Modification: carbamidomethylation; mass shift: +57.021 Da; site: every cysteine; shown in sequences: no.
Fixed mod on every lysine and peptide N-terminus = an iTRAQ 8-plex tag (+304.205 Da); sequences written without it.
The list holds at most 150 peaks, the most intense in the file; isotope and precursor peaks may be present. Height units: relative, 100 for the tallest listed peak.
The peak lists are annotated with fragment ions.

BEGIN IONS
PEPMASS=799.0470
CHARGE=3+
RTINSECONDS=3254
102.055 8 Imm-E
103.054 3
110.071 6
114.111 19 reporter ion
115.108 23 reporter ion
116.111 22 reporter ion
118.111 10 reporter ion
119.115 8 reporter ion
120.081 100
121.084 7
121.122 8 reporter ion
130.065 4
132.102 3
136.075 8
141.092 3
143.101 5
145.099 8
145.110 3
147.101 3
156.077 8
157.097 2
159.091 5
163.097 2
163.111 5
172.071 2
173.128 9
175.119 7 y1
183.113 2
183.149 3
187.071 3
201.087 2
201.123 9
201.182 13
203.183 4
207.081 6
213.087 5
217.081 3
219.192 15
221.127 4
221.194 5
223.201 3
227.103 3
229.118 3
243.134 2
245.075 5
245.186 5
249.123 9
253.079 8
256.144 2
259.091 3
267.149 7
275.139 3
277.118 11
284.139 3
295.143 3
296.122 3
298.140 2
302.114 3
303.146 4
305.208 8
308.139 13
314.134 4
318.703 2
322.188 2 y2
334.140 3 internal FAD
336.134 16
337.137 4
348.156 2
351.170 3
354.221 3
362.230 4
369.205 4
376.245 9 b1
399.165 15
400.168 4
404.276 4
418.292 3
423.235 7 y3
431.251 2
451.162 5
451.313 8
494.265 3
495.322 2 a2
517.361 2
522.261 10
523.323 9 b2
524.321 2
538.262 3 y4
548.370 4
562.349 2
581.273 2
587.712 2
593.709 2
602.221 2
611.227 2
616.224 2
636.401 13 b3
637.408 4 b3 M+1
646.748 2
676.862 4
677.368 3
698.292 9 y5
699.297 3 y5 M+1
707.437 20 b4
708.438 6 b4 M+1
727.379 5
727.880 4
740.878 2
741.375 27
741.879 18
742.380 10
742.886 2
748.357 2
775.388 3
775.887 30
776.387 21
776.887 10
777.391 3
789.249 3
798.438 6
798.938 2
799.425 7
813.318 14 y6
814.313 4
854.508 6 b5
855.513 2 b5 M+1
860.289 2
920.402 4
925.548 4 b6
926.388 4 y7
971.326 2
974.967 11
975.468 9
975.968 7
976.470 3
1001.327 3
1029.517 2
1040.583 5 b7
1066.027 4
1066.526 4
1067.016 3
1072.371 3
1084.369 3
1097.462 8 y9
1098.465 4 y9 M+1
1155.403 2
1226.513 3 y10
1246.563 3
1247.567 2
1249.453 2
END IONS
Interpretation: AFLAFADEEGNIDCDTFR
Estimated confidence: 0.99
Alternatives: -
Modifications: only the fixed ones
Chemical formula: C98[13C]7H155N26[15N]O35S
Calculated mass: 2394.1105 Da
Precursor mass error: +3.6 ppm
Share of listed intensity explained: 25%
Organism: Penaeus vannamei

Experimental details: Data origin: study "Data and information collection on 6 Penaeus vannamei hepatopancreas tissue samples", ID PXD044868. The material is from Penaeus vannamei. Digest: trypsin. Mass spectrometer: Q Exactive HF.